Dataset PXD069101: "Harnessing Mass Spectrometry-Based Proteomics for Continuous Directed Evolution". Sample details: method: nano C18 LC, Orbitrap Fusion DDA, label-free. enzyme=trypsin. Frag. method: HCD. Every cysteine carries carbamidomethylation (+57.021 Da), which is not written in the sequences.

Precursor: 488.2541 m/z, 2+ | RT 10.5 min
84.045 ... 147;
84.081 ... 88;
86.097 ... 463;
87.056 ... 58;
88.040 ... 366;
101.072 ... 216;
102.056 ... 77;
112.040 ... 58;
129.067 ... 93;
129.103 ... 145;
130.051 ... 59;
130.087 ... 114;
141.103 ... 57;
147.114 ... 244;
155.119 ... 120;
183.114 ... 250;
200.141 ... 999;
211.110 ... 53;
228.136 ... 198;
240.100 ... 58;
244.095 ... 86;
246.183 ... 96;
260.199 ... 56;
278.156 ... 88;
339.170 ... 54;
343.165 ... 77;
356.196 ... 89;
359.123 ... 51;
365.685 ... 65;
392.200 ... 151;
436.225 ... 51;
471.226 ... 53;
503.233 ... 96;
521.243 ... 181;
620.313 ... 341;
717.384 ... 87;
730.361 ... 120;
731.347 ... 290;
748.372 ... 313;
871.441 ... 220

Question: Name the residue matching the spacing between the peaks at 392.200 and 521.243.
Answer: The match is glutamate (E): gap 129.043, residue mass 129.043.

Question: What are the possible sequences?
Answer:
- NLQVENMK (confidence 0.99)

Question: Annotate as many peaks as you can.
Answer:
200.141,a2
86.097,immonium L/I
620.313,y5
748.372,y6
731.347,y6-NH3
147.114,y1
101.072,immonium Q
228.136,b2
521.243,y4
392.200,y3
84.045,immonium E-H2O
129.103,y1-H2O
730.361,y6-H2O
130.087,y1-NH3
503.233,y4-H2O
356.196,b3
84.081,immonium K-NH3
278.156,y2
244.095,EN internal
343.165,VEN internal
102.056,immonium E
365.685,y6-H2O^2
87.056,a1
339.170,b3-NH3
471.226,QVEN internal
211.110,b2-NH3